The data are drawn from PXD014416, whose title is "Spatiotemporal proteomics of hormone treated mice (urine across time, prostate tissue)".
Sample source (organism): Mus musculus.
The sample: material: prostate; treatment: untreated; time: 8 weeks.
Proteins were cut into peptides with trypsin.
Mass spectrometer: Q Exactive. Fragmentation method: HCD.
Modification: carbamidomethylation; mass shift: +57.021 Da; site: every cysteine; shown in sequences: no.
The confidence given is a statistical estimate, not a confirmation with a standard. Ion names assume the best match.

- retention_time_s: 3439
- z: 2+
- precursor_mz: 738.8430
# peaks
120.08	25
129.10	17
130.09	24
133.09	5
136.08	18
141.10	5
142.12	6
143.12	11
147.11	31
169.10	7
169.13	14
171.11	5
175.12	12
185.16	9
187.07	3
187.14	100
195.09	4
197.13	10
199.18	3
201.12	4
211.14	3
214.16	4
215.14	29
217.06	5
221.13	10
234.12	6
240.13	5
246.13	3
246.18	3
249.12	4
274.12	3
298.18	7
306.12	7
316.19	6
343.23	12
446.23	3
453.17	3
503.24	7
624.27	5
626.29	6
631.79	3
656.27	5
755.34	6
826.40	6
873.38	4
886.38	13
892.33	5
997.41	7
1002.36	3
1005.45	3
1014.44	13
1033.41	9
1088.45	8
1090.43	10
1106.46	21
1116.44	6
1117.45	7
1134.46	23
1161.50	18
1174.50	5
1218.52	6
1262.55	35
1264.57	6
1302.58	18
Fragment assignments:
ion	m/z
y1	147.11
y2	246.18
y3	343.23
y6	755.34
y7	886.38
y8	1014.44
y9	1161.50
y10	1262.55
y10^2+	631.79
b2	215.14
b3	316.19
b7	873.38
b8	1033.41
b9	1134.46
y1-18	129.10
y1-17	130.09
y8-17	997.41
b2-18	197.13
b3-18	298.18
b9-18	1116.44
a2	187.14
a9	1106.46
internal-TF-28	221.13
internal-TF	249.12
Imm-F	120.08
b9-18 13C	1117.45
Proposed sequence: TITFQMECTPVK plus a sodium ion in place of a proton (+21.982 Da), site not determined
Certainty: 0.90
Could also be: none in contention
Protein match: Protein-glutamine gamma-glutamyltransferase 4 (Tgm4, Q8BZH1)
Protein positions: 631-642
Species: Mus musculus
Observed mass: 1475.671 Da